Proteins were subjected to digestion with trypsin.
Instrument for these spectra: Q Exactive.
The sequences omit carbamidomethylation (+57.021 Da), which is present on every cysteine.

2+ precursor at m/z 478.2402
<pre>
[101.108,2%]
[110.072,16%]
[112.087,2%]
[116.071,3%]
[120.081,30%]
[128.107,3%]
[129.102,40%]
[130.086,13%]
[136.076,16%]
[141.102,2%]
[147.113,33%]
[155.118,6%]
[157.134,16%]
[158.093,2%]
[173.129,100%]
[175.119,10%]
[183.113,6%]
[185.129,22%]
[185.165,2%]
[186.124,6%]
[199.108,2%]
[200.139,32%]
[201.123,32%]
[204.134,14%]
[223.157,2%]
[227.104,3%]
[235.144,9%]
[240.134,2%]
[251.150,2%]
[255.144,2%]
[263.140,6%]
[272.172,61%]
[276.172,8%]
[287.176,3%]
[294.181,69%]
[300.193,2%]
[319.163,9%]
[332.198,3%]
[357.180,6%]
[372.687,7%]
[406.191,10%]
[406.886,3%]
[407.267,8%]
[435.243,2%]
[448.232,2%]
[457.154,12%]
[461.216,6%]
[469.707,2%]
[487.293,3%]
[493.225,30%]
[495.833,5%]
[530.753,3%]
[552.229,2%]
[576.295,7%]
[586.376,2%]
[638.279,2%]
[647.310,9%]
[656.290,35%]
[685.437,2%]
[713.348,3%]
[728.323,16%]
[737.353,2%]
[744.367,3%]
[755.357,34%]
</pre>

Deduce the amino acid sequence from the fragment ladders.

Precursor m/z 478.2402, charge 2+, neutral mass 954.466 Da.

Here is the y series, read from the C-terminus and starting from water plus a proton (19.018):
y1 147.113: +128.095 = K
y2 204.134: +57.021 = G
y3 319.163: +115.029 = D
y4 406.191: +87.028 = S
y5 493.225: +87.034 = S
y6 656.290: +163.065 = Y
y7 755.357: +99.067 = V
Step from the final y ion to the whole peptide (MH+): 200.12 = a gap (could be L/I + S, or T + V, in either order)

b ions read from the N-terminal end; the starting point is a proton (1.007):
b2 201.123: +200.116 = a gap (could be L/I + S, or T + V, in either order)
b3 300.193: +99.070 = V

Reading, N- to C-terminus: [gap 200.116]VYSSDGK (unresolved stretches are given as masses).

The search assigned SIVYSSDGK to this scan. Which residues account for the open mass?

Gap 200.116 -> SI (200.116)
Whole peptide: calculated 954.466 Da, measured 954.466.

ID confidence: secure, 99%
Ions assigned: immonium K at 101.108 | y1-H2O at 129.102 | y1-NH3 at 130.086 | immonium Y at 136.076 | y1 at 147.113 | a2 at 173.129 | b2-H2O at 183.113 | y2-H2O at 186.124 | b2 at 201.123 | y2 at 204.134 | VY-CO internal at 235.144 | VY internal at 263.140 | b3 at 300.193 | y3 at 319.163 | y4 at 406.191 | y5 at 493.225 | y6-H2O at 638.279 | y6 at 656.290 | y7-H2O at 737.353 | y7 at 755.357